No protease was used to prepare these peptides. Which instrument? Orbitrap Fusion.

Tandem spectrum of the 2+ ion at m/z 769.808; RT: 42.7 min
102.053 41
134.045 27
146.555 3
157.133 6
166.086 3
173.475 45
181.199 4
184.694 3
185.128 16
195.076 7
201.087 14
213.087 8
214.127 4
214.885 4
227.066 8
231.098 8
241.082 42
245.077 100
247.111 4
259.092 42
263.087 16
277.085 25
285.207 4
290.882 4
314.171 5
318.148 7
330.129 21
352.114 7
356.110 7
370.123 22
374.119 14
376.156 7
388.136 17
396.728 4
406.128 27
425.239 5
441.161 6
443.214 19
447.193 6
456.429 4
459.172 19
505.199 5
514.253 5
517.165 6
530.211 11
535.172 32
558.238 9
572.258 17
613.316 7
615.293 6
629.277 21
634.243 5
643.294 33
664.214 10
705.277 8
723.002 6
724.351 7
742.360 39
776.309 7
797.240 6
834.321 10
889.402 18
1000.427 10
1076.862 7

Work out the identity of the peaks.
134.045,y_1 +D
263.087,y_2 +E
185.128,b_2 +IA
314.171,b_3 +E
443.214,b_4 +E
572.258,b_5 +E
643.294,b_6 +A
742.360,b_7 +V
889.402,b_8 +M(ox)
245.077,y_2-18
374.119,y_3-18
724.351,b_7-18
1000.427,b_9-18
157.133,a_2
318.148,int(AVM(ox))
330.129,int(AEE)
370.123,int(EEE-18)
376.156,int(VM(ox)E)
388.136,int(EEE)
406.128,int(M(ox)EE)
447.193,int(EAVM(ox))
459.172,int(AEEE)
505.199,int(VM(ox)EE)
535.172,int(M(ox)EEE)

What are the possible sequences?
IAEEEAVM(ox)EEEED (very strong)